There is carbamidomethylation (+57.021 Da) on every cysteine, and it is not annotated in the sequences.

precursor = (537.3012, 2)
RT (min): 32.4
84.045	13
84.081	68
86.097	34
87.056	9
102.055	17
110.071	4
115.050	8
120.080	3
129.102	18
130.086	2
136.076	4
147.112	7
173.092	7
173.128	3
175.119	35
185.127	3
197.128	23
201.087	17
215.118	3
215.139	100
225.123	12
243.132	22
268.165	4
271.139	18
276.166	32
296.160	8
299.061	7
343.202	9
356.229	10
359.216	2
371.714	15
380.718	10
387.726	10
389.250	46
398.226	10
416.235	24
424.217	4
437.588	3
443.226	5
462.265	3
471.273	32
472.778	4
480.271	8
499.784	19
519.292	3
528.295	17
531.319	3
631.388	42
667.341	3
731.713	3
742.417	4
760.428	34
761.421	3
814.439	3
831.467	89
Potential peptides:
* ELAEK(+114.04)LTR, 99%
Modifications: a diglycine remnant of ubiquitin on K5
Precursor mass error: +0.2 ppm
Intensity explained: 67%
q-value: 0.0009
Protein match: Serine/threonine-protein phosphatase CPPED1 (Cpped1, Q8BFS6)
Organism: Mus musculus
Ion assignments:
84.045 imm. E-H2O
86.097 imm. L/I
102.055 a(1)
173.092 int(AE-CO)
175.119 y(1)
185.127 int(LA)
201.087 int(AE)
215.139 a(2)
225.123 b(2)-H2O
243.132 b(2)
276.166 y(2)
296.160 b(3)-H2O
356.229 int(K(+114.04)L)
371.714 y(5)-H2O(2+)
380.718 y(5)(2+)
389.250 y(3)
416.235 y(6)(2+)
443.226 int(AEK(+114.04))
472.778 y(7)(2+)
528.295 parent-H2O(2+)
631.388 y(4)
667.341 b(5)-H2O
742.417 y(5)-H2O
760.428 y(5)
814.439 y(6)-NH3
831.467 y(6)

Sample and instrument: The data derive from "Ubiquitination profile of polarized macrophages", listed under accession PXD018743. The sample under study is from Mus musculus. Sample conditions: material: macrophages; treatment: lipopolysaccharide; extract: K-ε-GG ubiquitin remnant peptide enrichment. Enzyme: trypsin. Spectra from Q Exactive, fragmentation method HCD.